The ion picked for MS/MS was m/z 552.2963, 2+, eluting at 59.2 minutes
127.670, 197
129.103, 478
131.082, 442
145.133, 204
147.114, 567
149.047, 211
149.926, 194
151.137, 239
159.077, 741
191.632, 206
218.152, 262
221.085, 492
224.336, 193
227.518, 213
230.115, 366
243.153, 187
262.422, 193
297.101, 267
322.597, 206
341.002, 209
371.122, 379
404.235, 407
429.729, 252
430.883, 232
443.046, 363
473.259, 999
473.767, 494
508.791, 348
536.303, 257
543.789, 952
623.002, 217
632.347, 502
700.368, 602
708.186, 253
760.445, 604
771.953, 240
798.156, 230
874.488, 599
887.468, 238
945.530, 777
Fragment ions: y1-H2O = 129.103, a2 = 131.082, y1 = 147.114, b2 = 159.077, y2 = 218.152, b3 = 230.115, y3 = 404.235, y8++ = 473.259, y9++ = 508.791, precursor-NH3++ = 543.789, y5 = 632.347, b7 = 700.368, y6 = 760.445, y7 = 874.488, y8 = 945.530
Proposed sequence: SAANKLDWAK (confidence 99%)
Mods: none
Elemental formula: C49H78N14O15
Precursor error: +0.9 ppm
Backbone bonds with an ion: 8 of 9
Organism: Saccharomyces cerevisiae
Residues whose order the peaks leave open: L6-D7

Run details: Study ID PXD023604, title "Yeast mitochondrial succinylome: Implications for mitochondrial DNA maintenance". The sample was prepared from Saccharomyces cerevisiae. The study maps lysine succinylation of proteins in purified mitochondria of Saccharomyces cerevisiae. Mitoplasts from wild type and an LSC1 deletion strain (succinyl-CoA ligase subunit) were analysed in biological triplicates, with anti-succinyllysine enrichment and a protein background aliquot. Conditions of this sample: material: mitochondria (mitoplasts); genotype: wild type; extract: anti-succinyllysine enrichment. Proteins were cut into peptides with trypsin. The peptide ions were fragmented by HCD; the mass spectrometer was LTQ Orbitrap Elite.